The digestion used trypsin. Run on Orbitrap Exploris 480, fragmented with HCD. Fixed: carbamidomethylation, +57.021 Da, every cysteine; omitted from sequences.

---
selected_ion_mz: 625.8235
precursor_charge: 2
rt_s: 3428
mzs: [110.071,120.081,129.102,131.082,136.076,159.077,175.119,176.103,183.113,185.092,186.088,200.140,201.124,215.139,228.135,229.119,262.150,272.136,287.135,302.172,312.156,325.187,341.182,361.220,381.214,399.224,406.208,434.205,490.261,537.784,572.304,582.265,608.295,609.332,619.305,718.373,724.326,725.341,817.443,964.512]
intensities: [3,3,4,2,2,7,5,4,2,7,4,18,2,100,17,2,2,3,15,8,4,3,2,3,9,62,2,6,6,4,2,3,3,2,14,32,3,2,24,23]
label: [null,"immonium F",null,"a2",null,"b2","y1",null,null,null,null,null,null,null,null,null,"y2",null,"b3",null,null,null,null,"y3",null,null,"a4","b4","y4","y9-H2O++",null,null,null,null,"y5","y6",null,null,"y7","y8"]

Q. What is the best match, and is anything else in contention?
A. TGQFVVEEVSR
Confidence: 99%

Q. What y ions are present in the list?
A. y1, y2, y3, y4, y5, y6, y7 and y8.

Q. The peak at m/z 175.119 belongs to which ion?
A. Peak m/z 175.119 -> y1: the last residue (R), charge 1+.

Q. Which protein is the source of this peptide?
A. Saccharopine dehydrogenase-like oxidoreductase (sccpdha.2, A9JT27), residues 23 to 33; number of other genes with the same peptide: 1.

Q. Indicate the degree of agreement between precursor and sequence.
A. Calc. m/z 625.8224, error +1.7 ppm.